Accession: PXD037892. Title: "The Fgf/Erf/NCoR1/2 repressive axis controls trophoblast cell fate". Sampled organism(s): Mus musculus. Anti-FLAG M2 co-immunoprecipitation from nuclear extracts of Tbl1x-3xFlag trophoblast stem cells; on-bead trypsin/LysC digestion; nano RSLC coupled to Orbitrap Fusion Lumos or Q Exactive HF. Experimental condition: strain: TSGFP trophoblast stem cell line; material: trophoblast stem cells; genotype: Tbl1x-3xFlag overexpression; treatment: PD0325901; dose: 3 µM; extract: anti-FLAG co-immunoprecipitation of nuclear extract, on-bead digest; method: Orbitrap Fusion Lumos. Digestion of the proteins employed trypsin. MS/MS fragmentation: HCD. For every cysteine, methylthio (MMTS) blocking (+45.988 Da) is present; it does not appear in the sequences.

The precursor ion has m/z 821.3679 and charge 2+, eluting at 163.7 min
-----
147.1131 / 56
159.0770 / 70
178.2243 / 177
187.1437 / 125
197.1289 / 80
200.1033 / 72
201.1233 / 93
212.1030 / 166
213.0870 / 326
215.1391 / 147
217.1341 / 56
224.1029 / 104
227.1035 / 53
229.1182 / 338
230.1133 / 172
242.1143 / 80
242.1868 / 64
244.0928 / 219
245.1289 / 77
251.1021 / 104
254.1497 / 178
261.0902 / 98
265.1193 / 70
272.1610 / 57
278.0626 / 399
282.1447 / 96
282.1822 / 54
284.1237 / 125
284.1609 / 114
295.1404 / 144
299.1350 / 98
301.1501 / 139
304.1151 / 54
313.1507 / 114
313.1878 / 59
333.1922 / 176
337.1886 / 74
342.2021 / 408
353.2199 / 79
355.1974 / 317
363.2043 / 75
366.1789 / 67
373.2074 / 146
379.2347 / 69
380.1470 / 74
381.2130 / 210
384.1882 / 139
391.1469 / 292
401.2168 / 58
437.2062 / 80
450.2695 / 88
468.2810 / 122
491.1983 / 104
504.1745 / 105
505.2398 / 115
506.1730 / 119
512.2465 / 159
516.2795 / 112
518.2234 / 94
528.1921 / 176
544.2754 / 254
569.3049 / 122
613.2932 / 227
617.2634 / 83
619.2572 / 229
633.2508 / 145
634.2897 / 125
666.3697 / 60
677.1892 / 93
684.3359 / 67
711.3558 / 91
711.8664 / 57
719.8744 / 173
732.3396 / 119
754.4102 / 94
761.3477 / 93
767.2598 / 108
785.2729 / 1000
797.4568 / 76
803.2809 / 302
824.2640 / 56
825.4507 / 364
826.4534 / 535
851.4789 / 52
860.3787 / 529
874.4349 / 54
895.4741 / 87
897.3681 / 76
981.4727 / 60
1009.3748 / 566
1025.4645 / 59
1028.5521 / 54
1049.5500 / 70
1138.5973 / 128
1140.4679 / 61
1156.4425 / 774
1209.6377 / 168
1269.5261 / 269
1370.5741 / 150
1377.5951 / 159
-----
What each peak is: y1+ 147.1131, y2+ 333.1922, y4+ 505.2398, y7+ 860.3787, y8+ 1009.3748, y9+ 1156.4425, y10+ 1269.5261, y11+ 1370.5741, b2+ 159.0770, b3+ 272.1610, b4+ 373.2074, b3-H2O+ 254.1497, b4-H2O+ 355.1974, b5-H2O+ 468.2810, internal-PEEGD 528.1921
Call: ASLTLFCPEEGDWK
ID confidence: 99%
Modified residues: only the fixed ones | Elemental formula: C73H108N16O23S2 | Explained intensity: 24% | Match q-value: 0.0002 | Species: Mus musculus | Measured neutral mass: 1640.721 Da